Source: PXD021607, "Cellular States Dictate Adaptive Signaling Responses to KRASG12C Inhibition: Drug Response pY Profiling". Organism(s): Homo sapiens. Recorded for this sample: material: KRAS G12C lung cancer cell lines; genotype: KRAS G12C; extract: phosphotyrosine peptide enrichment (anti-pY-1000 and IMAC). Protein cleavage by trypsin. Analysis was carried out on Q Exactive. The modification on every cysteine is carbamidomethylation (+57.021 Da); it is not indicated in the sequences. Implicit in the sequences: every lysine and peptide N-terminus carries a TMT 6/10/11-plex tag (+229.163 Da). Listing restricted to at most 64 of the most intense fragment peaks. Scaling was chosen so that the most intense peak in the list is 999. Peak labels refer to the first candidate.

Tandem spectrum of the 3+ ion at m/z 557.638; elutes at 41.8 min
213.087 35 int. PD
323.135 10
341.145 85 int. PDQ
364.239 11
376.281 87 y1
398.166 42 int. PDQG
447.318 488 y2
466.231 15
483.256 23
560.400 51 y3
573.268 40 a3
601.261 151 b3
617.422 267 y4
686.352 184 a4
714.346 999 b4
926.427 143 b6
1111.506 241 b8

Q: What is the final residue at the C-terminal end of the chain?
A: K, lysine.

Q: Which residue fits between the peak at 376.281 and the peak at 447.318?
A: Measured gap 71.037 versus residue mass 71.037: a match to alanine (A).

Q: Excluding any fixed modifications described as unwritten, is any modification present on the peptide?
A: Yes. Modification list: phosphorylation on Y1.

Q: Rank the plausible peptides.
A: Y(ph)GALPDQGIAK
Reliability: 99%

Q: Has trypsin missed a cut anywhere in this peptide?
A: Zero.

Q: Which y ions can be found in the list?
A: y1, y2, y3 and y4.

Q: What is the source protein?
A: Immunoglobulin-binding protein 1 (IGBP1, P78318), residues 277 to 287.

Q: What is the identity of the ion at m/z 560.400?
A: Assignment for m/z 560.400: y3, i.e. the last 3 residues (IAK), charge 1+.